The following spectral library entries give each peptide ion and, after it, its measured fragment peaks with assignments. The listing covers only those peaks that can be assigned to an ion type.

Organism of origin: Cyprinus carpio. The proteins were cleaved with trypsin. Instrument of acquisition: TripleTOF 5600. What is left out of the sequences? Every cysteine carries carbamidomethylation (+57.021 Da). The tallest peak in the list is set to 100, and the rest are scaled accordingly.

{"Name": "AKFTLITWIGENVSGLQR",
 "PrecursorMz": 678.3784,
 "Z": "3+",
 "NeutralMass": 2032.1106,
 "mz": [120.083, 159.093, 175.118, 473.287, 560.317, 659.373, 674.412, 773.413, 775.482, 800.926, 942.471, 959.489, 1072.584],
 "h": [10, 14, 14, 17, 93, 21, 14, 14, 17, 42, 17, 100, 18],
 "assignment": ["imm. F", "imm. W", "y1", "y4", "y5", "y6", "b6", "y7", "b7", "b15-NH3(2+)", "y9-NH3", "y9", "y10"]}
ID confidence: confident

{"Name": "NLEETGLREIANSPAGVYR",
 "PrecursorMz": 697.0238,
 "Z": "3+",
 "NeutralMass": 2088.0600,
 "mz": [175.116, 200.142, 226.118, 228.138, 338.176, 565.313, 662.358, 749.391, 751.920, 863.443, 913.481, 931.486, 934.476, 1603.859, 1732.886, 1843.949],
 "h": [56, 81, 18, 31, 21, 26, 72, 43, 21, 74, 21, 53, 60, 72, 100, 34],
 "assignment": ["y1", "a2", "int PAG", "b2", "y2", "y5", "y6", "y7", "y14(2+)", "y8", "b8", "y17(2+)", "y9", "y15", "y16", "y17-H2O"]}
ID confidence: confident